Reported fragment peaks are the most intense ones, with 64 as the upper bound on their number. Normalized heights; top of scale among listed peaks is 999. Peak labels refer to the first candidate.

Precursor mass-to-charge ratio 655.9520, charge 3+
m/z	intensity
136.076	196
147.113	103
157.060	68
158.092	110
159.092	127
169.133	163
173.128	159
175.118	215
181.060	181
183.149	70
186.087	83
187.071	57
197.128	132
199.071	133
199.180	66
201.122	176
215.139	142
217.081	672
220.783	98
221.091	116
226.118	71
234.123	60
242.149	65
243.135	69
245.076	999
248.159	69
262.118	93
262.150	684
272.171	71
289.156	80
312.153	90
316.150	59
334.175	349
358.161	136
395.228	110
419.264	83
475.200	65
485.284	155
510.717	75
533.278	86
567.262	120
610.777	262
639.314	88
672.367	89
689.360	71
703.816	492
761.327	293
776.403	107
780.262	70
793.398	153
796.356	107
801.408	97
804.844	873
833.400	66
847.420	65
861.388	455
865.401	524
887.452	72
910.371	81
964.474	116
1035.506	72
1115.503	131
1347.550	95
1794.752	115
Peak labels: [(175.118, "y1"), (262.150, "y2"), (533.278, "y4"), (475.200, "y8++"), (510.717, "y9++"), (567.262, "y10++"), (610.777, "y11++"), (703.816, "y12++"), (761.327, "y13++"), (804.844, "y14++"), (861.388, "y15++"), (245.076, "b2"), (358.161, "b3"), (158.092, "y1-NH3"), (1115.503, "y10-H2O"), (217.081, "a2"), (173.128, "int(LS-CO)"), (187.071, "int(GE)"), (201.122, "int(LS)"), (215.139, "int(EL-CO)"), (242.149, "int(LAG)"), (243.135, "int(EL)"), (316.150, "int(LSD)"), (159.092, "immonium W")]
Best candidate: DELSDWSLAGEDDRDSR
Assignment confidence: almost certain
Modifications: none
Molecular formula: C79H120N24O35
Precursor mass error: -0.3 ppm
Cleavages seen: 11 of 16
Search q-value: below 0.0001
Species: Homo sapiens
Precursor neutral mass: 1964.834 Da

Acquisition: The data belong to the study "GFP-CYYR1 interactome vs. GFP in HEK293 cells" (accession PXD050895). Source species: Homo sapiens. Sample conditions: strain: HEK293; material: cell lysate; extract: GFP-Trap affinity pull-down. Digestion was done with trypsin. Peptides were fragmented with HCD and the spectra were recorded on Q Exactive HF-X.